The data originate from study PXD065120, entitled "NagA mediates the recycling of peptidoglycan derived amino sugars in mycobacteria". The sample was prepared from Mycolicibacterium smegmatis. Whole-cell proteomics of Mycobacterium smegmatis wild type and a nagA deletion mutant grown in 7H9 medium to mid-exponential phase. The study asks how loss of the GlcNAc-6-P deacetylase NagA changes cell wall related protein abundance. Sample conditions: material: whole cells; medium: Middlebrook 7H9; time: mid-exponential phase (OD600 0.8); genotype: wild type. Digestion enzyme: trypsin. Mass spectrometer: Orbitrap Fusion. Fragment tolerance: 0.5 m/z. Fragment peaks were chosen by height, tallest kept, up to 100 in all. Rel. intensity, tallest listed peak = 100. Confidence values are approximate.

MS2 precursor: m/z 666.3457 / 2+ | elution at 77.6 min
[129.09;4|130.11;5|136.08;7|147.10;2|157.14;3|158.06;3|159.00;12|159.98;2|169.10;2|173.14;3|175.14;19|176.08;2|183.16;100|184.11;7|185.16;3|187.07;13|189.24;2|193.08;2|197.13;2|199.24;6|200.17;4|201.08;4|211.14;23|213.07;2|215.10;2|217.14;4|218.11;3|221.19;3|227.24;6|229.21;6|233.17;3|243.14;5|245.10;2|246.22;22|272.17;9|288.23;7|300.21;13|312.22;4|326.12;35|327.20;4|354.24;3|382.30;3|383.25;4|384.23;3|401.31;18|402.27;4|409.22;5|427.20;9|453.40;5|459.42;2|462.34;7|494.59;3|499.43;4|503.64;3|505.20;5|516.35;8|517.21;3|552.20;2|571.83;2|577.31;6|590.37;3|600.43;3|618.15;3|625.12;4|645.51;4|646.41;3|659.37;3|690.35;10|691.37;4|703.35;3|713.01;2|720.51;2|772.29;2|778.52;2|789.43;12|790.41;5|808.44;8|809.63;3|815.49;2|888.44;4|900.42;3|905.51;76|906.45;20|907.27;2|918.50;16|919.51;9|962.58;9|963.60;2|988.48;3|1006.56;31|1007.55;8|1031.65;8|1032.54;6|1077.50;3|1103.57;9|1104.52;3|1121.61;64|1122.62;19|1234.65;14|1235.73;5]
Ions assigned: {"y1": 175.14, "y2": 288.23, "y3": 401.31, "y4": 516.35, "y6": 808.44, "y7": 905.51, "y8": 1006.56, "y9": 1121.61, "y10": 1234.65, "b2": 211.14, "b3": 326.12, "b4": 427.20, "y1-H2O": 157.14, "y3-H2O": 383.25, "y7-NH3": 888.44, "y8-H2O": 988.48, "y9-H2O": 1103.57, "b2-H2O": 193.08, "b4-H2O": 409.22, "a2": 183.16, "a6": 659.37, "immonium Y": 136.08, "y3+i": 402.27, "y4+i": 517.21, "y6+i": 809.63, "y7+i": 906.45, "y8+i": 1007.55, "y9+i": 1122.62, "y10+i": 1235.73}
Top candidate: PIDTPYEDLLR 99%
Monoisotopic mass: 1330.6769 Da; Precursor mass error: -0.0 ppm; Matched intensity: 60%; Backbone bonds with an ion: 9 of 10; Species: Mycolicibacterium smegmatis; Measured neutral mass: 1330.677 Da; Residues whose order the peaks leave open: Y6-E7